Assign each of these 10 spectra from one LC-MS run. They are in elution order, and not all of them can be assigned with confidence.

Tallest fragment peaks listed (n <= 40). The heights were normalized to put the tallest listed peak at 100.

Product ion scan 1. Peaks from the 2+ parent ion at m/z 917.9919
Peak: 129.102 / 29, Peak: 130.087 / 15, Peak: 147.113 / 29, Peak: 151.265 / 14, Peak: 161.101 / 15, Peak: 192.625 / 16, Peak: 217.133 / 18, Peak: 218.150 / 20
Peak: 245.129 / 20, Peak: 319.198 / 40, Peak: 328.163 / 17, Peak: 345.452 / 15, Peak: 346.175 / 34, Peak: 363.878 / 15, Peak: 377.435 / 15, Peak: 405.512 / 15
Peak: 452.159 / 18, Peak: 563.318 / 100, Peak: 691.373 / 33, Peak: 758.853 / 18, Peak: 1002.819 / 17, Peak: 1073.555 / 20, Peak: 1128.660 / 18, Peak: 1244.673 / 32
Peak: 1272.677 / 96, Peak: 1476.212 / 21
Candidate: RKQQTSTTAAAGAPFTAK, 90%
Modifications: none | Chemical formula: C78H131N25O26 | Calculated monoisotopic mass: 1833.9697 Da | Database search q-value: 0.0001 | Order taken from the database: R1-A11, G12-A13, P14-F15
Fragment matches:
m/z 129.102: y(1)-H2O
m/z 130.087: y(1)-NH3
m/z 147.113: y(1)
m/z 217.133: internal PF-CO
m/z 218.150: y(2)
m/z 245.129: internal PF
m/z 319.198: y(3)
m/z 328.163: internal PFT-H2O
m/z 346.175: internal PFT
m/z 563.318: y(5)
m/z 691.373: y(7)
m/z 1244.673: a(13)
m/z 1272.677: b(13)

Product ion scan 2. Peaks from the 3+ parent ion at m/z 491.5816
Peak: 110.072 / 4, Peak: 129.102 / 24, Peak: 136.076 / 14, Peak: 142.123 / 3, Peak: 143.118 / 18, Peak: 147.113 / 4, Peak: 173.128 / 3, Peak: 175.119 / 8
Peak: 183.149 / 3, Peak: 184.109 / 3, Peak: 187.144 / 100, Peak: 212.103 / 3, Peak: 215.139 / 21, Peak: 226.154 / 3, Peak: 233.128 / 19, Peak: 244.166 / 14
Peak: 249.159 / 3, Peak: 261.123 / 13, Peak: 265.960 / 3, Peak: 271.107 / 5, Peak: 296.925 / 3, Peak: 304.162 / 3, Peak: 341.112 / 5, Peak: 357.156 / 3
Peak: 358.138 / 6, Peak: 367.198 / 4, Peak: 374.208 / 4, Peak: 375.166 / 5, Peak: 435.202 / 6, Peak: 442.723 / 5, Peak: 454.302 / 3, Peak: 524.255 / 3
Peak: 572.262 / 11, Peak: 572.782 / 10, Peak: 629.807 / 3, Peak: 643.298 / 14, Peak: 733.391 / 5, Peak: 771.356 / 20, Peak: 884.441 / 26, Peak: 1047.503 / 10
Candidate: TLNPYLQAHMER, 99%
Modifications: none | Chemical formula: C64H101N19O19S | Calculated monoisotopic mass: 1471.7242 Da | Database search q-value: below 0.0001 | Order taken from the database: T1-L2
Fragment matches:
m/z 110.072: H immonium
m/z 136.076: Y immonium
m/z 175.119: y(1)
m/z 184.109: internal NP-CO
m/z 187.144: a(2)
m/z 212.103: internal NP
m/z 215.139: b(2)
m/z 233.128: internal PY-CO
m/z 261.123: internal PY
m/z 304.162: y(2)
m/z 374.208: internal PYL
m/z 375.166: internal NPY
m/z 435.202: y(3)
m/z 442.723: y(7)++
m/z 524.255: y(8)++
m/z 572.262: y(4)
m/z 572.782: y(9)++
m/z 629.807: y(10)++
m/z 643.298: y(5)
m/z 771.356: y(6)
m/z 884.441: y(7)
m/z 1047.503: y(8)

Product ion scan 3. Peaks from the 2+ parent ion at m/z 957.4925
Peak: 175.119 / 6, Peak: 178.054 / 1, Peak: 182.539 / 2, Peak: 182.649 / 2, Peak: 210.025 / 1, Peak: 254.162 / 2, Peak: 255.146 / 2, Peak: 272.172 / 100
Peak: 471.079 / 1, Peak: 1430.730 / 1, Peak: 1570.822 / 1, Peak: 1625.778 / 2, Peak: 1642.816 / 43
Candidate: IVQYHRQPFFNPDPR, 60%
Fragment matches:
m/z 175.119: y(1)
m/z 254.162: y(2)-H2O
m/z 255.146: y(2)-NH3
m/z 272.172: y(2)
m/z 1430.730: b(11)
m/z 1625.778: b(13)-NH3
m/z 1642.816: b(13)

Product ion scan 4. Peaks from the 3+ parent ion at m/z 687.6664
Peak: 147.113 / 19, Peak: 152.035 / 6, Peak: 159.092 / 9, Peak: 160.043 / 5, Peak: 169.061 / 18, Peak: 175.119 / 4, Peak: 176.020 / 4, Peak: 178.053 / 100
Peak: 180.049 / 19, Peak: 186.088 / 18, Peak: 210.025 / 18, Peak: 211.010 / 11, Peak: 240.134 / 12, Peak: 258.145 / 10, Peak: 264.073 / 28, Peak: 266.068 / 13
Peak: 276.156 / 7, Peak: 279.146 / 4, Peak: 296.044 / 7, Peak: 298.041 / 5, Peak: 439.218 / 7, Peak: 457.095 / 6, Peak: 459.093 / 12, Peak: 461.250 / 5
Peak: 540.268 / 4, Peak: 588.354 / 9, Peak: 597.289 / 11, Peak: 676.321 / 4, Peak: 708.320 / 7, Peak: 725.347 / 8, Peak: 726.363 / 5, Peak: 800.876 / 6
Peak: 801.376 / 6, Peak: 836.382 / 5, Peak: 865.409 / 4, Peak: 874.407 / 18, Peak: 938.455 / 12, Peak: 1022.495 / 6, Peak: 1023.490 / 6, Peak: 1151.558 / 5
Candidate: GQKFFREEWQQGTYEK, 99%
Modifications: none | Chemical formula: C94H133N25O28 | Calculated monoisotopic mass: 2059.9752 Da | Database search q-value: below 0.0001 | Order taken from the database: G1-Q2, F5-Q10
Fragment matches:
m/z 147.113: y(1)
m/z 159.092: W immonium
m/z 169.061: b(2)-NH3
m/z 186.088: b(2)
m/z 258.145: y(2)-H2O
m/z 276.156: y(2)
m/z 439.218: y(3)
m/z 461.250: b(4)
m/z 540.268: y(4)
m/z 597.289: y(5)
m/z 708.320: y(6)-NH3
m/z 725.347: y(6)
m/z 800.876: y(12)++
m/z 801.376: y(12)++ isotope
m/z 836.382: y(7)-NH3
m/z 865.409: y(13)-H2O++
m/z 874.407: y(13)++
m/z 938.455: y(14)++

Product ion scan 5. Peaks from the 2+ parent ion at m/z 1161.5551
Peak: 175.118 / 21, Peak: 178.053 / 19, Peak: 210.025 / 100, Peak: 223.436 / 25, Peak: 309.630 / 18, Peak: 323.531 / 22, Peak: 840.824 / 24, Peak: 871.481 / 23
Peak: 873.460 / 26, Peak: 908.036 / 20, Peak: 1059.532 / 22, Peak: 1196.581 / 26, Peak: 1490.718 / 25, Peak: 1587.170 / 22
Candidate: VNKDFIDYMHWGKEQGQAR, 90%
Modifications: none | Chemical formula: C103H152N30O30S | Calculated monoisotopic mass: 2321.1011 Da | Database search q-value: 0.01 | Order taken from the database: V1-D7, Y8-M9, G12-A18
Fragment matches:
m/z 175.118: y(1)
m/z 873.460: y(8)
m/z 1059.532: y(9)
m/z 1196.581: y(10)
m/z 1490.718: y(12)

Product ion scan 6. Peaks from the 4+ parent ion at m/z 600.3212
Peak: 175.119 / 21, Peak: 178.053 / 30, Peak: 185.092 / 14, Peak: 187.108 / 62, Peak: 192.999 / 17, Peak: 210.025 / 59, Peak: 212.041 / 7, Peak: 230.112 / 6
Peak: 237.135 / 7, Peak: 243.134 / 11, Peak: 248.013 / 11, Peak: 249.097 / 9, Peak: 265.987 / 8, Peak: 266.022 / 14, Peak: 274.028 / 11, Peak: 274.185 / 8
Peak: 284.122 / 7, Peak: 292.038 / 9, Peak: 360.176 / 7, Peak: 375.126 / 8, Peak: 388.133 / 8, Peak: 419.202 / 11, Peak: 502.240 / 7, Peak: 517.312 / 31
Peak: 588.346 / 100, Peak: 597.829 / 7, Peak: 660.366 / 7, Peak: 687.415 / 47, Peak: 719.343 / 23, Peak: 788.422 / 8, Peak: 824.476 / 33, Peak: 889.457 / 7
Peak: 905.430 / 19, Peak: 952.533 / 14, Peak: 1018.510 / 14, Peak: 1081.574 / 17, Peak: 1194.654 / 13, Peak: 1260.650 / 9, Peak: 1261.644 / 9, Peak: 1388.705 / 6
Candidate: VSPPSHTQAWLLEQHVAGTLAR, 90%
Modifications: none | Chemical formula: C107H168N32O31 | Calculated monoisotopic mass: 2397.2553 Da | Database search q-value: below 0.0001 | Order taken from the database: V1-S2, P3-L11, G18-A21
Fragment matches:
m/z 175.119: y(1)
m/z 185.092: internal SP
m/z 187.108: b(2)
m/z 230.112: internal TQ
m/z 237.135: internal HV
m/z 243.134: internal LE
m/z 419.202: internal PPSH
m/z 517.312: y(5)
m/z 588.346: y(6)
m/z 597.829: y(11)++
m/z 687.415: y(7)
m/z 824.476: y(8)
m/z 952.533: y(9)
m/z 1081.574: y(10)
m/z 1194.654: y(11)

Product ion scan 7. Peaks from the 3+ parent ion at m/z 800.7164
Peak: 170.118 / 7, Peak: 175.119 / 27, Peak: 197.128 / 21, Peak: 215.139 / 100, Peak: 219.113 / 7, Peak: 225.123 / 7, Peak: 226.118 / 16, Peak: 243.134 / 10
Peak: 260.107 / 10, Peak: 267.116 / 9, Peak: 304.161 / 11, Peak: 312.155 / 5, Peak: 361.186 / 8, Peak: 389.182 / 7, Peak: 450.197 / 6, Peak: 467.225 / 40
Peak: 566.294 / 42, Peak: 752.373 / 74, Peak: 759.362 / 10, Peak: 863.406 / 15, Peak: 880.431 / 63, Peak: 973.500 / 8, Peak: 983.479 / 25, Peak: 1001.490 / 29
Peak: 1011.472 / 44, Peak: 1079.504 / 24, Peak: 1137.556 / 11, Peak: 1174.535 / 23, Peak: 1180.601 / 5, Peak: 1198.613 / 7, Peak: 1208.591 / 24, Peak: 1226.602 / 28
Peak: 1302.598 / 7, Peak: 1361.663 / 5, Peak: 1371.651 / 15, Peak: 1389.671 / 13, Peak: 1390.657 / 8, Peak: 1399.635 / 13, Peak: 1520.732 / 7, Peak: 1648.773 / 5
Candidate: EISDTLRGEPGAYMQWVYER, 99%
Modifications: none | Chemical formula: C106H158N28O34S | Calculated monoisotopic mass: 2399.1216 Da | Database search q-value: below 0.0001 | Order taken from the database: E1-I2, S3-E9, G11-A12
Fragment matches:
m/z 175.119: y(1)
m/z 215.139: a(2)
m/z 225.123: b(2)-H2O
m/z 226.118: internal PGA
m/z 243.134: b(2)
m/z 260.107: internal MQ
m/z 304.161: y(2)
m/z 312.155: b(3)-H2O
m/z 389.182: internal PGAY
m/z 450.197: y(3)-NH3
m/z 467.225: y(3)
m/z 566.294: y(4)
m/z 752.373: y(5)
m/z 863.406: y(6)-NH3
m/z 880.431: y(6)
m/z 973.500: a(9)
m/z 983.479: b(9)-H2O
m/z 1001.490: b(9)
m/z 1011.472: y(7)
m/z 1079.504: y(18)++
m/z 1137.556: b(11)-H2O
m/z 1174.535: y(8)
m/z 1198.613: a(12)
m/z 1208.591: b(12)-H2O
m/z 1226.602: b(12)
m/z 1302.598: y(10)
m/z 1361.663: a(13)
m/z 1371.651: b(13)-H2O
m/z 1389.671: b(13)
m/z 1399.635: y(11)
m/z 1648.773: b(15)

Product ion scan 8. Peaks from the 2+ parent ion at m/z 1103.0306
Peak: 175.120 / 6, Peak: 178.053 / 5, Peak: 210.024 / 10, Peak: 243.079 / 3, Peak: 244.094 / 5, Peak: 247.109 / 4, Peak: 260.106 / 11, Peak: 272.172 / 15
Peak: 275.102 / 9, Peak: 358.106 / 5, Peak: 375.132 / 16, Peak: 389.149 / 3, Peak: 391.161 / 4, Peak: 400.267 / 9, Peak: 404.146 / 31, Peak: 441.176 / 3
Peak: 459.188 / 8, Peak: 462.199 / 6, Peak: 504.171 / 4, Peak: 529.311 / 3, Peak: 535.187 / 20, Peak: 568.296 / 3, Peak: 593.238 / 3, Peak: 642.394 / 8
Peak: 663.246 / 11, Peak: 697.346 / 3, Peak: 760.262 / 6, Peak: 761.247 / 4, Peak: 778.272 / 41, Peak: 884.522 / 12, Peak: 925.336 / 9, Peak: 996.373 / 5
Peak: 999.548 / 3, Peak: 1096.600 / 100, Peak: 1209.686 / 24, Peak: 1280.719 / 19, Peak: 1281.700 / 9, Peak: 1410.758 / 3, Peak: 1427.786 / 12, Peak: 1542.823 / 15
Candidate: [Gln->pyro-Glu]-QYEMQDFALPDLELEKPR, 99%
Modifications: cyclisation to pyroglutamate on the N-terminus | Chemical formula: C99H149N23O32S | Calculated monoisotopic mass: 2204.0460 Da | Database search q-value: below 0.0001 | Order taken from the database: Q1-Y2, L12-E13
Fragment matches:
m/z 175.120: y(1)
m/z 244.094: internal QD
m/z 247.109: a(2)
m/z 260.106: internal MQ
m/z 272.172: y(2)
m/z 275.102: b(2)
m/z 375.132: internal MQD
m/z 389.149: internal EMQ
m/z 391.161: internal QDF
m/z 400.267: y(3)
m/z 404.146: b(3)
m/z 462.199: internal QDFA
m/z 529.311: y(4)
m/z 535.187: b(4)
m/z 568.296: internal PDLEL
m/z 642.394: y(5)
m/z 663.246: b(5)
m/z 697.346: internal PDLELE
m/z 760.262: b(6)-H2O
m/z 761.247: b(6)-NH3
m/z 778.272: b(6)
m/z 884.522: y(7)
m/z 925.336: b(7)
m/z 996.373: b(8)
m/z 999.548: y(8)
m/z 1096.600: y(9)
m/z 1209.686: y(10)
m/z 1280.719: y(11)
m/z 1410.758: y(12)-NH3
m/z 1427.786: y(12)
m/z 1542.823: y(13)

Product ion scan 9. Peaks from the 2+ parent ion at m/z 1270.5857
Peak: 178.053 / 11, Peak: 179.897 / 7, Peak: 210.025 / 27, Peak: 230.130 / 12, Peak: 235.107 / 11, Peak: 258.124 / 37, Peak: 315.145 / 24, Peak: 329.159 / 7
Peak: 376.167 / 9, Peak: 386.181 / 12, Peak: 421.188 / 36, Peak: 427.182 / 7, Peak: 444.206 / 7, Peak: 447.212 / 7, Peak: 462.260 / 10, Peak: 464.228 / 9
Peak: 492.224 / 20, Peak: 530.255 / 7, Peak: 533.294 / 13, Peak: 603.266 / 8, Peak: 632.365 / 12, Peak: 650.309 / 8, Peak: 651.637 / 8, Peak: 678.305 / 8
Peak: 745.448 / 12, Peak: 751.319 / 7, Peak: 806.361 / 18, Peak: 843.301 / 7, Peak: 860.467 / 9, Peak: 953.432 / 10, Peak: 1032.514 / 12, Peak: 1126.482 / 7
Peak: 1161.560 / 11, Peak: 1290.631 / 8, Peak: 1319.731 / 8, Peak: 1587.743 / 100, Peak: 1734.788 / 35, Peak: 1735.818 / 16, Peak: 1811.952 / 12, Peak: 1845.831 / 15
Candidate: WAYAWQFPAEEEGDDIVASVEK, 99%
Modifications: none | Chemical formula: C117H162N26O38 | Calculated monoisotopic mass: 2539.1543 Da | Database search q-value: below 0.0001 | Order taken from the database: W1-A2, P8-E10, G13-D14, S19-K22
Fragment matches:
m/z 230.130: a(2)
m/z 235.107: internal AY
m/z 258.124: b(2)
m/z 315.145: internal WQ
m/z 386.181: internal AWQ
m/z 421.188: b(3)
m/z 427.182: internal PAEE
m/z 462.260: y(4)
m/z 464.228: a(4)
m/z 492.224: b(4)
m/z 533.294: y(5)
m/z 632.365: y(6)
m/z 650.309: a(5)
m/z 678.305: b(5)
m/z 745.448: y(7)
m/z 806.361: b(6)
m/z 860.467: y(8)
m/z 953.432: b(7)
m/z 1032.514: y(10)
m/z 1161.560: y(11)
m/z 1290.631: y(12)
m/z 1587.743: y(15)
m/z 1734.788: y(16)
m/z 1845.831: y(17)-NH3

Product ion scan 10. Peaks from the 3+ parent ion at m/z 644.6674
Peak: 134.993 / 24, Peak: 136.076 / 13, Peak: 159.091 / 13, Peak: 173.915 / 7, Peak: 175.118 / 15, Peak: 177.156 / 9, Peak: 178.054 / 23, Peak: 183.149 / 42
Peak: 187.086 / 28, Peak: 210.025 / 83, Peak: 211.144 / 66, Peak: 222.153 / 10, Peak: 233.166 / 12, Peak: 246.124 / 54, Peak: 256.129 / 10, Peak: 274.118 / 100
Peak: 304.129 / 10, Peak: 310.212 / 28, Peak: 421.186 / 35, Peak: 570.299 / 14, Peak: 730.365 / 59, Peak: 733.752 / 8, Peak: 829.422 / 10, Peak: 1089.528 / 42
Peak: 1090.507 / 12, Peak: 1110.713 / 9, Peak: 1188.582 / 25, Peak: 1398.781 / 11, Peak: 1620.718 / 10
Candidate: SWFIPLVMEVPFHSSR, 90%
Modifications: none | Chemical formula: C92H134N22O22S | Calculated monoisotopic mass: 1930.9764 Da | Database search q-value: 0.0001 | Order taken from the database: S1-W2, I4-L6, V7-E9, P11-S15
Fragment matches:
m/z 159.091: W immonium
m/z 175.118: y(1)
m/z 183.149: internal IP-CO
m/z 211.144: internal IP
m/z 246.124: a(2)
m/z 274.118: b(2)
m/z 310.212: internal PLV
m/z 421.186: b(3)
m/z 730.365: y(6)
m/z 829.422: y(7)
m/z 1188.582: y(10)

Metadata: Species in the dataset: Leishmania tarentolae and Trypanosoma cruzi cruzi. Peptides were generated by digestion with trypsin. Mass spectrometer Q Exactive, fragmentation HCD.